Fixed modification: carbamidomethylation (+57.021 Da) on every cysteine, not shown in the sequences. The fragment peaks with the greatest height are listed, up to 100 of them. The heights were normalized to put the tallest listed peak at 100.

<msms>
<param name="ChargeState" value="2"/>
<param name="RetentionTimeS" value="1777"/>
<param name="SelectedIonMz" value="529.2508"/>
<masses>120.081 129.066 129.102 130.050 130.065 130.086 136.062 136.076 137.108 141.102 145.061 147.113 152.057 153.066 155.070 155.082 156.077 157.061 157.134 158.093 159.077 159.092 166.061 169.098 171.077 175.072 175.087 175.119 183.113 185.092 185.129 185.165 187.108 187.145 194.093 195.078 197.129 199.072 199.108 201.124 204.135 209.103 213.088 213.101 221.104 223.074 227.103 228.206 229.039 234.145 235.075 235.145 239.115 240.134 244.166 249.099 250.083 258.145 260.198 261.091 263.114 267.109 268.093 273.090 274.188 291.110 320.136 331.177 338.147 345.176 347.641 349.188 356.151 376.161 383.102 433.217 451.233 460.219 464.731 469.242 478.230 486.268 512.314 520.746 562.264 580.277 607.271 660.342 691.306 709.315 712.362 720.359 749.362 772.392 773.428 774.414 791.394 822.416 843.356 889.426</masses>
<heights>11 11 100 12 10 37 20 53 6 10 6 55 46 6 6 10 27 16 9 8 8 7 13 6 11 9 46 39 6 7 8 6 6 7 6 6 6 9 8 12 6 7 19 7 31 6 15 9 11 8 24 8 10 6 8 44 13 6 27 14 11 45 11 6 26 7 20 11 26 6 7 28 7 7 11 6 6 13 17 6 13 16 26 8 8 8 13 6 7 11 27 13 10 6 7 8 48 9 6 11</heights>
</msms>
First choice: EHAIEEW[+15.9949]K (good)
PTMs: oxidation on W7
Molecular formula: C47H68N12O16
Error: -0.5 ppm
Matched intensity: 36%
Bonds covered: 7 of 7
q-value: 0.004
From protein: Mitogen-activated protein kinase 9 (MAPK9, P45984)
Protein positions: 346-353
Species: Homo sapiens
Observed mass: 1056.487 Da
Matched peaks: y_1-18 129.102, y_1 147.113, y_6 791.394, b_2 267.109, b_2-18 249.099, y_1-17 130.086, y_2 349.188, b_3 338.147, b_3-18 320.136, y_7(2+) 464.731, y_5 720.359, y_4 607.271, y_3-18 460.219, y_3 478.230, b_6 709.315, y_2-18 331.177, a_2 239.115, b_5 580.277, b_5-18 562.264, W immonium 159.092, b_6-18 691.306, b_4-18 433.217, b_4 451.233

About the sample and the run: organism=Homo sapiens. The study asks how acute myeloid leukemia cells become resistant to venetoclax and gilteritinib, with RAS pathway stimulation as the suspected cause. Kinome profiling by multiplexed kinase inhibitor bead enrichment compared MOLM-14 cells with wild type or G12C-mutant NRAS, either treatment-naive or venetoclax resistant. Sample details: strain: MOLM-14; material: cells; genotype: NRAS G12C; extract: multiplexed kinase inhibitor bead enrichment. The digesting enzyme was trypsin. Instrument: Q Exactive HF, HCD.